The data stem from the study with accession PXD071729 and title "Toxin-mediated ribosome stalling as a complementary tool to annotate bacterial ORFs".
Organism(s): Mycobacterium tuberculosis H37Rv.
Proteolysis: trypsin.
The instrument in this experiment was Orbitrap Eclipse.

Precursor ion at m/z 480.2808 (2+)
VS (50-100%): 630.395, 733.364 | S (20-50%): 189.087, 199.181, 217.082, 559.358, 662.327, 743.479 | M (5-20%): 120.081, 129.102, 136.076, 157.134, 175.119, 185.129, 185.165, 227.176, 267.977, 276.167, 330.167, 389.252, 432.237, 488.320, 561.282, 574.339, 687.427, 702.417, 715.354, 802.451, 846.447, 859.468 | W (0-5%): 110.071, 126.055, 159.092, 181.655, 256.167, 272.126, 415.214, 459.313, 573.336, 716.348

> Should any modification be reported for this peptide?
No.

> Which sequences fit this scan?
SELAAVLTR - 99%

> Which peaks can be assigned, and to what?
175.119 [y1 +R] | 276.167 [y2 +T] | 389.252 [y3 +L] | 488.320 [y4 +V] | 559.358 [y5 +A] | 630.395 [y6 +A] | 743.479 [y7 +L] | 217.082 [b2 +SE] | 330.167 [b3 +L] | 189.087 [a2] | 157.134 [internal LA-CO] | 185.129 [internal LA] | 256.167 [internal LAA]
Probably co-isolated: LLATEWAR, charge 2, m/z 480.27; its peaks: 227.176 [b2] | 432.237 [y3] | 561.282 [y4] | 662.327 [y5] | 733.364 [y6] | 846.447 [y7]